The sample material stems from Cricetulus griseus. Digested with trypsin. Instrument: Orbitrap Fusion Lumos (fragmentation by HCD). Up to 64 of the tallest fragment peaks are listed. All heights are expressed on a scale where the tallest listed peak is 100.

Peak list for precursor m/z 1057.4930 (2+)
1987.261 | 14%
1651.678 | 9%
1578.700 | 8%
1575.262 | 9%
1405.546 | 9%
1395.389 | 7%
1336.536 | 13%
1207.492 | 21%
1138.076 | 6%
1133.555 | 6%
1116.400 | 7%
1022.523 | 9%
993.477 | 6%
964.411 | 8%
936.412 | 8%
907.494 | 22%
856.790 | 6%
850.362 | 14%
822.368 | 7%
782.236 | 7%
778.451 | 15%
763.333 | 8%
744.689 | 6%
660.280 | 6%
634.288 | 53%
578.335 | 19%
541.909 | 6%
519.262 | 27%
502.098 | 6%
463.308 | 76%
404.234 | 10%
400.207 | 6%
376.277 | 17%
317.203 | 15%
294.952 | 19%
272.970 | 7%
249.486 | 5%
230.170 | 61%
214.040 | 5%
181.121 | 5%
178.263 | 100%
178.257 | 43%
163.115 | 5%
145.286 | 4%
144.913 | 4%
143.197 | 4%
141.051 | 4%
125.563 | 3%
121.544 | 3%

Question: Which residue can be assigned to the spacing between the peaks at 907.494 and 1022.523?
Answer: The gap equals 115.029 and corresponds to aspartate (D), which has a residue mass of 115.027.

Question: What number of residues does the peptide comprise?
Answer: Its length is 15 residues.

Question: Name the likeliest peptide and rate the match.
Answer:
1. [TMT6plex]-SSDDESNQDESIDSK[TMT6plex]	confident, 99%

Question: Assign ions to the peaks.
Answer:
y1	376.277
y2	463.308
y3	578.335
y5	778.451
y6	907.494
y7	1022.523
b1	317.203
b2	404.234
b3	519.262
b4	634.288
b5	763.333
b6	850.362
b7	964.411
b9	1207.492
b10	1336.536
b13	1651.678
y8-NH3	1133.555
y12-NH3	1578.700
b11-H2O	1405.546
a6	822.368
a7	936.412
cleaved tag	230.170

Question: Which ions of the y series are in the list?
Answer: y1, y2, y3, y5, y6 and y7.

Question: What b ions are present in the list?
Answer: b1, b2, b3, b4, b5, b6, b7, b9, b10 and b13.

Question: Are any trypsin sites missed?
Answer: None.

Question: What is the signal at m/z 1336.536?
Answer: The peak at m/z 1336.536 is the ion b10, which here means the first 10 residues (SSDDESNQDE), charge 1+.